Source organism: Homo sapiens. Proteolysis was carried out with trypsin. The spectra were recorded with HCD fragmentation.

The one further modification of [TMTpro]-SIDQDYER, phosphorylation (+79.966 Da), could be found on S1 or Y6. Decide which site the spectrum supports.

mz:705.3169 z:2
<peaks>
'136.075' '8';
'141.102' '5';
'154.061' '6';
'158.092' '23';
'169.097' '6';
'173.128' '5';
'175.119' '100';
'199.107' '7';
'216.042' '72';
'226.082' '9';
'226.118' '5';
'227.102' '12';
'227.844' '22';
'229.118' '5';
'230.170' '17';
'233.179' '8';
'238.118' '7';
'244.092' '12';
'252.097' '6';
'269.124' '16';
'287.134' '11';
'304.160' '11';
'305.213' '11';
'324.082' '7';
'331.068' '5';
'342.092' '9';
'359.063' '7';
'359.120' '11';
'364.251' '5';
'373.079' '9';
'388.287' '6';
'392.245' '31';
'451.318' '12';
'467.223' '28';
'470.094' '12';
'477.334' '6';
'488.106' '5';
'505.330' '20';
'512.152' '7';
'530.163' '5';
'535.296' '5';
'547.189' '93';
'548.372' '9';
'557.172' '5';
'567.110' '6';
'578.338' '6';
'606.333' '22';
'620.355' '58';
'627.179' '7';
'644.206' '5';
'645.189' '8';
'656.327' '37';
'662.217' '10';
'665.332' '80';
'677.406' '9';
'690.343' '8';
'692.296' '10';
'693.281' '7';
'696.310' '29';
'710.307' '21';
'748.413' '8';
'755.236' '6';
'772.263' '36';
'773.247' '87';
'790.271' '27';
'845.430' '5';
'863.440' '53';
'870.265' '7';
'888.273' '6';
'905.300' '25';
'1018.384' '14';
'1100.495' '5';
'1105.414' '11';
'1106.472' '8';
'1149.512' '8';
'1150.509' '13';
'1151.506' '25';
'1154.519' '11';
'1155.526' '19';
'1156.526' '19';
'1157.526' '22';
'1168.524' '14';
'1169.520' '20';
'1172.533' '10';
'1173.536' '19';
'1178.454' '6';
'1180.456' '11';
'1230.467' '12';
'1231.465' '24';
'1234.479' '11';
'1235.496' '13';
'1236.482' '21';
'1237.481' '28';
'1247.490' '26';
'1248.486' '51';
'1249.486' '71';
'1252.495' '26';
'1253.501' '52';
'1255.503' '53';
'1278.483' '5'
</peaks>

Checked against y3 at 547.189, b3 at 620.355 and b5 at 863.440: Y6 fits, no fit for S1. The location is Y6: [TMTpro]-SIDQDY[Phospho]ER.

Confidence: very strong
Annotated peaks:
136.075 immonium Y
158.092 y1-NH3
175.119 y1
216.042 immonium Y(ph)
287.134 y2-NH3
304.160 y2
305.213 cleaved tag
359.120 int. DQD
364.251 a1
392.245 b1
470.094 int. DY[Phospho]E-H2O
477.334 a2
488.106 int. DY[Phospho]E
505.330 b2
530.163 y3-NH3
547.189 y3
620.355 b3
644.206 y4-H2O
645.189 y4-NH3
656.327 p-H3PO4^2
662.217 y4
696.310 p-H2O^2
748.413 b4
772.263 y5-H2O
773.247 y5-NH3
790.271 y5
845.430 b5-H2O
863.440 b5
888.273 y6-NH3
905.300 y6
1018.384 y7
1106.472 b6